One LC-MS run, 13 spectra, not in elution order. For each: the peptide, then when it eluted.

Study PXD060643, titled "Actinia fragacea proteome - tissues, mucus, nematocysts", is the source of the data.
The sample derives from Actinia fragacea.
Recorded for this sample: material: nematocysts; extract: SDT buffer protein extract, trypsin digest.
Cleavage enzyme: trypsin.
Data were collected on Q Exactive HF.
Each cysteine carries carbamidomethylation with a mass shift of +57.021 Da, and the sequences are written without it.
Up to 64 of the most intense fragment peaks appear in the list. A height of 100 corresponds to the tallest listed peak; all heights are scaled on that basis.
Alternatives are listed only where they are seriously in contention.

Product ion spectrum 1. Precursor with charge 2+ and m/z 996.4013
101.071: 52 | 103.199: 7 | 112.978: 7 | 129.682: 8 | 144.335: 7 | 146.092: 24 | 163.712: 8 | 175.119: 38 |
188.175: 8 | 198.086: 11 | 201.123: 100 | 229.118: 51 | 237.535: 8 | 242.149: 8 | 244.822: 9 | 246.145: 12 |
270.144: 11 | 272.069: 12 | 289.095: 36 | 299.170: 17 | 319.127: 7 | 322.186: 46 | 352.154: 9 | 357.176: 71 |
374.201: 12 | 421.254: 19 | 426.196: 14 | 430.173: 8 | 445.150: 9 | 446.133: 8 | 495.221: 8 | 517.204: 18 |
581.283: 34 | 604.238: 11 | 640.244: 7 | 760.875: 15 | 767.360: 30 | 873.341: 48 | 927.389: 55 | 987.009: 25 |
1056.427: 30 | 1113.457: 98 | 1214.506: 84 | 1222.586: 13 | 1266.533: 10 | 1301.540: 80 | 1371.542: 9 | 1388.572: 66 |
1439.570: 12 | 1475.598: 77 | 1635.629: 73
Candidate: DIQCSSSTGECWCVFR
Confidence: 0.99
Annotation: {"201.123": "a2", "1113.457": "y8", "1214.506": "y9", "1301.540": "y10", "1475.598": "y12", "1635.629": "y13", "357.176": "b3", "1388.572": "y11", "927.389": "y6", "101.071": "Imm-Q", "229.118": "b2", "873.341": "y14-18(2+)", "322.186": "y2", "175.119": "y1", "289.095": "internal QC", "581.283": "y4", "767.360": "y5", "1056.427": "y7", "421.254": "y3", "517.204": "b4", "604.238": "b5", "1371.542": "y11-17", "242.149": "internal IQ"}
Recorded at 59.4 min

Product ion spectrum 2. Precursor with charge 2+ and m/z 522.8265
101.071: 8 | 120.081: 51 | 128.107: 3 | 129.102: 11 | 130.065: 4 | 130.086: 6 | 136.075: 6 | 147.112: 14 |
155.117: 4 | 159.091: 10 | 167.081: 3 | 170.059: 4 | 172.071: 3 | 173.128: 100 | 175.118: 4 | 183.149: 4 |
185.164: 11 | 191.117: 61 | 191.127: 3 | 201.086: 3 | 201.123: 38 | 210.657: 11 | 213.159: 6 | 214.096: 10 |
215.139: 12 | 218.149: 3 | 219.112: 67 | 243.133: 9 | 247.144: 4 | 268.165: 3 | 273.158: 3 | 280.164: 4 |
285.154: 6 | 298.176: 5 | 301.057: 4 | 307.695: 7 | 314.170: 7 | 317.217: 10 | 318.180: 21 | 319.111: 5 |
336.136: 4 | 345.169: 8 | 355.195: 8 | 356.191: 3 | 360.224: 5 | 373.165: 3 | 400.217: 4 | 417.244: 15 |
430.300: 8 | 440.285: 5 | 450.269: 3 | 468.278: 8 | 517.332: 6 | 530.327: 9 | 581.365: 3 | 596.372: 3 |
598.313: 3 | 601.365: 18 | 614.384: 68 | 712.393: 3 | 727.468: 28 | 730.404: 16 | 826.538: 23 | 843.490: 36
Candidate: AFVLPSLGIK
Confidence: 0.99
Annotation: {"614.384": "y6", "219.112": "b2", "191.117": "a2", "120.081": "Imm-F", "727.468": "y7", "826.538": "y8", "318.180": "b3", "147.112": "y1", "185.164": "internal VL-28", "129.102": "y1-18", "317.217": "y3", "468.278": "internal PSLGI", "355.195": "internal PSLG", "430.300": "y4", "307.695": "y6(2+)", "130.086": "y1-17", "213.159": "internal VL", "517.332": "y5", "298.176": "internal LPS", "280.164": "internal LPS-18", "247.144": "internal FV", "596.372": "y6-18"}
Likely interfering peptide: TVLEALGNVK (2+, m/z 522.31): b2 201.123, y3 360.224, y4 417.244, y5 530.327, y6 601.365, y7 730.404, y8 843.490
Recorded at 67.4 min

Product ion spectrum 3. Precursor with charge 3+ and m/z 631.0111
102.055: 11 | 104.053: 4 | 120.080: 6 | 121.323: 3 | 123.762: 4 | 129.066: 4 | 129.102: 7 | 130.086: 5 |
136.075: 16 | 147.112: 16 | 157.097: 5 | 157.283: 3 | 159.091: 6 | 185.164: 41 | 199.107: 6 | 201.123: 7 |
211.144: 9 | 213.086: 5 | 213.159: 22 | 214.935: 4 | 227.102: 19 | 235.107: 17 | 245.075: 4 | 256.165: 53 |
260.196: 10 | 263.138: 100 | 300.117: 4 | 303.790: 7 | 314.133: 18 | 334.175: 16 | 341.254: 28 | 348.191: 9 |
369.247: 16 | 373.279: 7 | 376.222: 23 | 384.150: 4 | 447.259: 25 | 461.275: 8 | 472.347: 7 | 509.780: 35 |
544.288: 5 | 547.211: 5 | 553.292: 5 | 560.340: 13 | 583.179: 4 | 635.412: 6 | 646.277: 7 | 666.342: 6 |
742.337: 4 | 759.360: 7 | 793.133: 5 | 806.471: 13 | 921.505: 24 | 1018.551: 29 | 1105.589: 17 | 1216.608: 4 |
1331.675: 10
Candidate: IVYALPESPDGNYVLLK
Confidence: 0.99
Annotation: {"263.138": "internal VY", "185.164": "a2", "509.780": "y9(2+)", "1018.551": "y9", "447.259": "b4", "921.505": "y8", "376.222": "b3", "213.159": "b2", "227.102": "internal PE", "314.133": "internal PES", "235.107": "internal YA", "1105.589": "y10", "147.112": "y1", "136.075": "Imm-Y", "334.175": "internal VYA", "806.471": "y7", "560.340": "b5", "102.055": "Imm-E", "260.196": "y2", "1331.675": "y12", "348.191": "internal YAL", "211.144": "internal LP", "373.279": "y3", "646.277": "internal PDGNYV", "129.102": "y1-18", "472.347": "y4", "635.412": "y5", "666.342": "y12(2+)", "199.107": "internal PE-28", "547.211": "internal PDGNY", "553.292": "y10(2+)", "130.086": "y1-17", "544.288": "y10-18(2+)", "213.086": "internal PD", "384.150": "internal PDGN", "300.117": "internal SPD", "1216.608": "y11-18"}
Recorded at 70.4 min

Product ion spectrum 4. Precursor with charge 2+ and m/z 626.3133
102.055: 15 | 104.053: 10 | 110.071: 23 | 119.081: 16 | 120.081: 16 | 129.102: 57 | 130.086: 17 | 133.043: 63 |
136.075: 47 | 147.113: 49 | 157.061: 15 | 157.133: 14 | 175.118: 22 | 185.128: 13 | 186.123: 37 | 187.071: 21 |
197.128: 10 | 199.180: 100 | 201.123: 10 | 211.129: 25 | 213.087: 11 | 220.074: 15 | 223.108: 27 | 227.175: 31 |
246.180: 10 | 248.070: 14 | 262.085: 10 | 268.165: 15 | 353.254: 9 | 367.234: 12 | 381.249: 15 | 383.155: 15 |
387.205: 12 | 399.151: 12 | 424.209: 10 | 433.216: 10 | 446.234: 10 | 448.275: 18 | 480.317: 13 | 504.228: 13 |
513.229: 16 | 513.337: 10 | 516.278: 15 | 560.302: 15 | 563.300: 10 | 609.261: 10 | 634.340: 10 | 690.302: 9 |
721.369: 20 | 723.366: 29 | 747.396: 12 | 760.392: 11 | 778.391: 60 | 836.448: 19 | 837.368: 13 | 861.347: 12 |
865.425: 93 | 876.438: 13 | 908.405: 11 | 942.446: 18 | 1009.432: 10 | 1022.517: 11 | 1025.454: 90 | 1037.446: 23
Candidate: LLCSGSADSTLK
Confidence: 0.99
Annotation: {"199.180": "a2", "865.425": "y9", "1025.454": "y10", "133.043": "Imm-C(cam)", "778.391": "y8", "129.102": "y1-18", "147.113": "y1", "227.175": "b2", "187.071": "internal AD", "721.369": "y7", "448.275": "y4", "130.086": "y1-17", "513.229": "y10(2+)", "220.074": "internal CS-28", "248.070": "internal CS", "504.228": "y10-18(2+)", "387.205": "b3", "563.300": "y5", "424.209": "y9-18(2+)", "433.216": "y9(2+)", "634.340": "y6"}
Recorded at 28.1 min

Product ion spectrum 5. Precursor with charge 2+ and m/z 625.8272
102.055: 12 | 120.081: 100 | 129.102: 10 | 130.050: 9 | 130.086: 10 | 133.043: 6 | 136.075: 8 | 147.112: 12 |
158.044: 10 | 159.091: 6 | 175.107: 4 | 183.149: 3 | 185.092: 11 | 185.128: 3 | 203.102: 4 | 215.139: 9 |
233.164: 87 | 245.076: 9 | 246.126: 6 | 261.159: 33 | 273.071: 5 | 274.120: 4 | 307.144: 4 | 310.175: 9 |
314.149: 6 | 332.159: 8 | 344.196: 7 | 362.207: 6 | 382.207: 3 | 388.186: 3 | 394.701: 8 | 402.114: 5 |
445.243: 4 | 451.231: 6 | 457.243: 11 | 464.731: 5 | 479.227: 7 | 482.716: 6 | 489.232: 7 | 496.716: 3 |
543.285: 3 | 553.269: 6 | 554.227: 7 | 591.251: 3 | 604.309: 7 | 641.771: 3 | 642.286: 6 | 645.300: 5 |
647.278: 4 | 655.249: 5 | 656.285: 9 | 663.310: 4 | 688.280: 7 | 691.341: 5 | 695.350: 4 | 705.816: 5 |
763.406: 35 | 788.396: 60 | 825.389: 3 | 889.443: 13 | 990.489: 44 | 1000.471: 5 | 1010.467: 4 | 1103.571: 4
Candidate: FLTTPSFFYK
Confidence: 0.99
Annotation: {"120.081": "Imm-F", "233.164": "a2", "788.396": "y6", "990.489": "y8", "261.159": "b2", "889.443": "y7", "147.112": "y1", "457.243": "y3", "185.092": "internal PS", "129.102": "y1-18", "130.086": "y1-17", "310.175": "y2", "215.139": "internal LT", "332.159": "internal PSF", "394.701": "y6(2+)", "136.075": "Imm-Y", "344.196": "b3-18", "479.227": "internal PSFF", "604.309": "y4", "642.286": "internal PSFFY", "314.149": "internal PSF-18", "362.207": "b3", "691.341": "y5", "203.102": "internal TT", "445.243": "b4-18", "1103.571": "y9", "175.107": "internal TT-28", "543.285": "y9-18(2+)"}
Recorded at 65.7 min

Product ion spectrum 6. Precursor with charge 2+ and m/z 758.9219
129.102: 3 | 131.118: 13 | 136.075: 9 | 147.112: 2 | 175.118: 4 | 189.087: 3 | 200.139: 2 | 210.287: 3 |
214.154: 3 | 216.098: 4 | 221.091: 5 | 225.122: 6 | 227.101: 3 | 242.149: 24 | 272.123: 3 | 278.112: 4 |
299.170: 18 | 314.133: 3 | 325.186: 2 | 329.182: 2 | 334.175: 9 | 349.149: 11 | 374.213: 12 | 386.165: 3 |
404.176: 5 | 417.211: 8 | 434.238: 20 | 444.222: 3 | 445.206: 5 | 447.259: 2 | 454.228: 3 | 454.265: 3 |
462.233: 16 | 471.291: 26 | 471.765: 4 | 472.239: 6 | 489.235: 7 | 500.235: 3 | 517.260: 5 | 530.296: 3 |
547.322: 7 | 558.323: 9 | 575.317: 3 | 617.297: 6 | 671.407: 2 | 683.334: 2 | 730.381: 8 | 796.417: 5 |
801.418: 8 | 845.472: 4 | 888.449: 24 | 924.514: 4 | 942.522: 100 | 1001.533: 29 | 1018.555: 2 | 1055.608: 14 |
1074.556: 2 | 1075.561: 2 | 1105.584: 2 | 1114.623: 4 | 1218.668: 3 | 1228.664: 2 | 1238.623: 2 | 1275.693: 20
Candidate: LQGYIPSSLSPNIK
Confidence: 0.99
Annotation: {"942.522": "y9", "471.291": "y4", "242.149": "b2", "1275.693": "y12", "434.238": "a4", "299.170": "b3", "462.233": "b4", "1055.608": "y10", "349.149": "internal QGY", "136.075": "Imm-Y", "334.175": "internal GYI", "558.323": "y5", "547.322": "a5", "225.122": "b2-17", "472.239": "internal PSSLS", "445.206": "b4-17", "221.091": "internal GY", "845.472": "y8", "924.514": "y9-18", "471.765": "y9(2+)", "129.102": "y1-18", "272.123": "internal PSS", "214.154": "a2", "454.265": "y4-17", "444.222": "b4-18", "575.317": "b5", "1218.668": "y11", "671.407": "y6", "325.186": "internal PNI", "147.112": "y1"}
Recorded at 54.8 min

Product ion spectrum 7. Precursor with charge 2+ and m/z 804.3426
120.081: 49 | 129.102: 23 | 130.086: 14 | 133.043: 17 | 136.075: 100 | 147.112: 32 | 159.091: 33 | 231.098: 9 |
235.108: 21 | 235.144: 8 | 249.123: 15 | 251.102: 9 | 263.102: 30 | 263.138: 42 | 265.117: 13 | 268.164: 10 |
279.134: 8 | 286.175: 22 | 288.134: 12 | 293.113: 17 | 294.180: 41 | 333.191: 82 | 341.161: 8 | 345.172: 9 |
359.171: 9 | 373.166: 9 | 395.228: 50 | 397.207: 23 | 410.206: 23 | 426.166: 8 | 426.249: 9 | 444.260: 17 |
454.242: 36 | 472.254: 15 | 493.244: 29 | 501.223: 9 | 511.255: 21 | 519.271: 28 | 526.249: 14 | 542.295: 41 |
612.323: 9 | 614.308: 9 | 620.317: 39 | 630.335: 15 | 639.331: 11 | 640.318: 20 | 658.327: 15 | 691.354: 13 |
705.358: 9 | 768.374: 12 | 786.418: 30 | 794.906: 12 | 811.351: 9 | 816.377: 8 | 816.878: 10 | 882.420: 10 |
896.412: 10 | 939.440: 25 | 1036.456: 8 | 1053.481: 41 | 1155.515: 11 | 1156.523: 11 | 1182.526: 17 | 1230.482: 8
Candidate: FDYENGNELESYK
Confidence: 0.90
Annotation: {"136.075": "Imm-Y", "120.081": "Imm-F", "1053.481": "y9", "147.112": "y1", "263.102": "b2", "939.440": "y8", "129.102": "y1-18", "397.207": "y3", "235.108": "a2", "1182.526": "y10", "130.086": "y1-17", "526.249": "y4", "768.374": "y6", "639.331": "y5", "882.420": "y7", "426.166": "b3", "1036.456": "y9-17"}
Recorded at 45.1 min

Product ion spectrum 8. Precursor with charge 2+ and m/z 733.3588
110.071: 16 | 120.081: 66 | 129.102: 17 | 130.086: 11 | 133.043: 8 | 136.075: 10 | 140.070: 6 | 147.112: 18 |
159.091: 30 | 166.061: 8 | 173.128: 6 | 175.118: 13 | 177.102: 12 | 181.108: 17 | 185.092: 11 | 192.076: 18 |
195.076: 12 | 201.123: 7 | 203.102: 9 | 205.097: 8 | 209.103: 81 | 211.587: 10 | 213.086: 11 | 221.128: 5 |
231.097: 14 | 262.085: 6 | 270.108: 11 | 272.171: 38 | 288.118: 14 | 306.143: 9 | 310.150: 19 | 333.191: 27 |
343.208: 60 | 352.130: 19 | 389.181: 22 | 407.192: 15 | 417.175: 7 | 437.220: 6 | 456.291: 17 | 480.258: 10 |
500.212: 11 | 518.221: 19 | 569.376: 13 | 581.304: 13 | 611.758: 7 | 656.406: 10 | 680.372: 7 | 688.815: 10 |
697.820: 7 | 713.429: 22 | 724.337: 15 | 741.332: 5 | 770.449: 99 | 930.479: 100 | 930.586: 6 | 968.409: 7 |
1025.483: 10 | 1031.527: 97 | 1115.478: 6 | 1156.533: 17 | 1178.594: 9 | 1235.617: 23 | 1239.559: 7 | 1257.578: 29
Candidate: ETGFTCGGSLIAPR
Confidence: 0.99
Annotation: {"930.479": "y9", "770.449": "y8", "1031.527": "y10", "120.081": "Imm-F", "343.208": "y3", "272.171": "y2", "1235.617": "y12", "713.429": "y7", "518.221": "b5-18", "456.291": "y4", "407.192": "internal TGFT", "231.097": "b2", "288.118": "b3", "569.376": "y5", "175.118": "y1", "177.102": "internal GF-28", "213.086": "b2-18", "270.108": "b3-18", "656.406": "y6", "306.143": "internal TGF", "1178.594": "y11", "203.102": "a2", "133.043": "Imm-C(cam)", "205.097": "internal GF", "201.123": "internal SL", "417.175": "b4-18", "173.128": "internal SL-28", "262.085": "internal TC"}
Recorded at 46.6 min

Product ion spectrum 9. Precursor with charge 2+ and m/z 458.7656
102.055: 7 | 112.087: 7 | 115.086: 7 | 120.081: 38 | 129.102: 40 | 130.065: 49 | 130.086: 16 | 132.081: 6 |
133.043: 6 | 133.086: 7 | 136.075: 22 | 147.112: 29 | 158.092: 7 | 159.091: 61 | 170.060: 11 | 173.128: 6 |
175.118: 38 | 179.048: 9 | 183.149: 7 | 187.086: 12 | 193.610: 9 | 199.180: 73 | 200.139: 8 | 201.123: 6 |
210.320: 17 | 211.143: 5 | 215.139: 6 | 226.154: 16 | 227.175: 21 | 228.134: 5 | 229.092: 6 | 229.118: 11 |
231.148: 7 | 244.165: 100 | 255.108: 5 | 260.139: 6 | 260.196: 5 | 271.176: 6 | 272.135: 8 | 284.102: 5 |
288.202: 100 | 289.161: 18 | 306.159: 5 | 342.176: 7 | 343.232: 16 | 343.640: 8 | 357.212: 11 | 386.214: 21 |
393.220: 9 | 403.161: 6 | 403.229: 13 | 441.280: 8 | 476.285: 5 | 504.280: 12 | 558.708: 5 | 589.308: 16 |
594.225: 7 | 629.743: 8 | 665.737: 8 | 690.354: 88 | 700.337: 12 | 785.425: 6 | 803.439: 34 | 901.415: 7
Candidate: ILTWDIR
Confidence: 0.99
Annotation: {"288.202": "y2", "690.354": "y5", "199.180": "a2", "159.091": "Imm-W", "175.118": "y1", "803.439": "y6", "227.175": "b2", "589.308": "y4", "403.229": "y3", "229.118": "internal DI", "393.220": "y6-18(2+)", "158.092": "y1-17", "112.087": "Imm-R-17", "201.123": "internal DI-28", "403.161": "internal TWD", "785.425": "y6-18", "215.139": "internal LT", "271.176": "y2-17"}
Recorded at 54.2 min

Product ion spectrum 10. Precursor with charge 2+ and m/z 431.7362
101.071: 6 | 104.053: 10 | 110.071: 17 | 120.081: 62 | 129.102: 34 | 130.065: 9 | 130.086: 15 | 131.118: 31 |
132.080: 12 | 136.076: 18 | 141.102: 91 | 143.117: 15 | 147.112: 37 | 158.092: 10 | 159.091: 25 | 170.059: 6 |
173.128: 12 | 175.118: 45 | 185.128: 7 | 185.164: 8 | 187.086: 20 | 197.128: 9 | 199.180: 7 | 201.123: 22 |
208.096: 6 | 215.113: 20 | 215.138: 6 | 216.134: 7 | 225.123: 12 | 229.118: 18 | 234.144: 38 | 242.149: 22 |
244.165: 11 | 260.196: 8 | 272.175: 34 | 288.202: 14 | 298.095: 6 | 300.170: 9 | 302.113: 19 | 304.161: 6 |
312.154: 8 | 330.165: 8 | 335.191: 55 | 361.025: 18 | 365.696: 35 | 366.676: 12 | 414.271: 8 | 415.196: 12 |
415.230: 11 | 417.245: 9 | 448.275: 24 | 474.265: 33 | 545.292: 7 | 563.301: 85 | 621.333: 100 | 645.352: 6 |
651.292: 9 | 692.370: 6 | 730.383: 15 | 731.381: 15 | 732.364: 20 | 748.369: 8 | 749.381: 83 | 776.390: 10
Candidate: LWDITSK
Confidence: 0.99
Annotation: {"563.301": "y5", "749.381": "y6", "335.191": "y3", "234.144": "y2", "147.112": "y1", "129.102": "y1-18", "272.175": "a2", "159.091": "Imm-W", "448.275": "y4", "130.086": "y1-17", "415.196": "b3", "300.170": "b2", "330.165": "internal DIT", "312.154": "internal DIT-18", "216.134": "y2-18", "545.292": "y5-18"}
Recorded at 41.1 min

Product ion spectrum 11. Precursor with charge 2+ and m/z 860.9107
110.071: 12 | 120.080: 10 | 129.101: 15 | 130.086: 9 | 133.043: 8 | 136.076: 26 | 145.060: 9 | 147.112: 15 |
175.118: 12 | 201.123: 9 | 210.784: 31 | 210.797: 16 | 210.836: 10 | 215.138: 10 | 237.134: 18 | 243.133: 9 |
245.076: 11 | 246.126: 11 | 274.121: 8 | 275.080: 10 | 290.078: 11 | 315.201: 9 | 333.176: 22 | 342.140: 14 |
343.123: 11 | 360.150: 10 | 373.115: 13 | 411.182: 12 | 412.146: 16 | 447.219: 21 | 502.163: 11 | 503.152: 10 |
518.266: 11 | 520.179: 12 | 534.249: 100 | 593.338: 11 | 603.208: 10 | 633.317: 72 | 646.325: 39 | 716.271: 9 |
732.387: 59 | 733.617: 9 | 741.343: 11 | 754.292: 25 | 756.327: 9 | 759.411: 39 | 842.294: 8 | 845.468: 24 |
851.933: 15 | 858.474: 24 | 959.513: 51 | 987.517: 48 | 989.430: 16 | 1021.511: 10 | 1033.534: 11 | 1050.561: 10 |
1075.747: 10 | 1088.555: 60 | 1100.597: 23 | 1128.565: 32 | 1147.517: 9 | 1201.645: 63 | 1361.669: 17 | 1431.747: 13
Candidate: SGTNCLENLVVSNGEK
Confidence: 0.99
Annotation: {"534.249": "y5", "633.317": "y6", "1201.645": "y11", "1088.555": "y10", "732.387": "y7", "959.513": "y9", "845.468": "y8", "333.176": "y3", "447.219": "y4", "1361.669": "y12", "989.430": "b9", "147.112": "y1", "129.101": "y1-18", "342.140": "b4-18", "520.179": "b5", "343.123": "b4-17", "246.126": "internal CL-28", "360.150": "b4", "275.080": "internal NC", "503.152": "b5-17", "215.138": "internal LE-28", "145.060": "b2", "130.086": "y1-17", "243.133": "internal LE", "274.121": "internal CL", "133.043": "Imm-C(cam)"}
Recorded at 49.1 min

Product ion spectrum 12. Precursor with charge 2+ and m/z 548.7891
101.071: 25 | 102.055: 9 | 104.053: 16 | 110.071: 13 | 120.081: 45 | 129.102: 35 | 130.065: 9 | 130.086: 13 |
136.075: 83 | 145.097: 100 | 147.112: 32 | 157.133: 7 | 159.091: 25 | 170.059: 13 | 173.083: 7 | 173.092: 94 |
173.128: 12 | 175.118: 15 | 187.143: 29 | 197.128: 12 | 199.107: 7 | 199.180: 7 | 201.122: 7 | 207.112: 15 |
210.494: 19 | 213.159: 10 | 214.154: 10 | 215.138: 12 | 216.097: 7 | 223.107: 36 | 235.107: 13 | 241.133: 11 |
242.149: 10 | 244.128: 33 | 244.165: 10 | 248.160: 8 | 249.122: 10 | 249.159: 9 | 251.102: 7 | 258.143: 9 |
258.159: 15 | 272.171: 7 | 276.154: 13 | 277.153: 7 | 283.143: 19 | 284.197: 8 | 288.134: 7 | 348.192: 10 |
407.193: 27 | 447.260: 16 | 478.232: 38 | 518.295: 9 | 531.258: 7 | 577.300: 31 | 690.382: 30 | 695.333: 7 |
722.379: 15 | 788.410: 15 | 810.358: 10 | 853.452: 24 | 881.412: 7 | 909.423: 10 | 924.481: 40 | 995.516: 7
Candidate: TAAYIVAMEK
Confidence: 0.99
Annotation: {"145.097": "a2", "173.092": "b2", "136.075": "Imm-Y", "924.481": "y8", "478.232": "y4", "129.102": "y1-18", "244.128": "b3", "147.112": "y1", "577.300": "y5", "690.382": "b7", "407.193": "b4", "853.452": "y7", "447.260": "internal AYIV", "104.053": "Imm-M", "207.112": "internal AY-28", "276.154": "y2", "235.107": "internal AY", "130.086": "y1-17", "348.192": "internal AYI", "213.159": "internal IV", "102.055": "Imm-E", "258.143": "y2-18", "249.159": "internal YI-28", "284.197": "internal IVA", "277.153": "internal YI", "995.516": "y9"}
Recorded at 39.2 min

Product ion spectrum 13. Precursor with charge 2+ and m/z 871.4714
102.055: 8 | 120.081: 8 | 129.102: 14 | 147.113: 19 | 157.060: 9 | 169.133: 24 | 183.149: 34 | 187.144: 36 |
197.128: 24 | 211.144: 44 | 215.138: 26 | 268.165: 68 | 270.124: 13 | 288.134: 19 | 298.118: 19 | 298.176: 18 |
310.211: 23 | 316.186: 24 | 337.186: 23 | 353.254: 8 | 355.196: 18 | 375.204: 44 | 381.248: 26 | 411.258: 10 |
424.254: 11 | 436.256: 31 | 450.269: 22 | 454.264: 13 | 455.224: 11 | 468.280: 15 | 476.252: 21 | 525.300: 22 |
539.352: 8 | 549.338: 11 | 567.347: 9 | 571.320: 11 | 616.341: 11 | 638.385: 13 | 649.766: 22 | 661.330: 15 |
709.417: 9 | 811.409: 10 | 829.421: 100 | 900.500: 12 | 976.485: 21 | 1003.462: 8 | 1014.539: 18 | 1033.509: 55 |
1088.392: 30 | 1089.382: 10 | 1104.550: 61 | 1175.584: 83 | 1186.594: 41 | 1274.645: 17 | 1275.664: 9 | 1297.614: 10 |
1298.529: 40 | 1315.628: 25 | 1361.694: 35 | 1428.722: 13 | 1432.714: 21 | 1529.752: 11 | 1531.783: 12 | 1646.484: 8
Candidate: IPVASVAAGFPAGQTPMK
Confidence: 0.99
Annotation: {"829.421": "y8", "1175.584": "y12", "268.165": "internal PVA", "1104.550": "y11", "1033.509": "y10", "375.204": "y3", "211.144": "b2", "1361.694": "y14", "183.149": "a2", "381.248": "b4", "197.128": "internal PV", "169.133": "internal PV-28", "310.211": "b3", "525.300": "internal PVASVA", "450.269": "b5-18", "476.252": "y4", "1432.714": "y15", "976.485": "y9", "147.113": "y1", "355.196": "internal PVAS", "1274.645": "y13", "468.280": "b5", "661.330": "y6", "129.102": "y1-18", "638.385": "b7", "454.264": "internal PVASV", "1531.783": "y16", "455.224": "internal PAGQT", "549.338": "b6-18", "811.409": "y8-18", "709.417": "b8", "567.347": "b6", "120.081": "Imm-F", "353.254": "a4", "539.352": "a6"}
Likely interfering peptide: TITIEGDGGPLTAEELK (2+, m/z 872.45): b2 215.138, b3 316.186, y8 900.500, y10 1014.539, y12 1186.594, y13 1315.628, y14 1428.722
Recorded at 56.7 min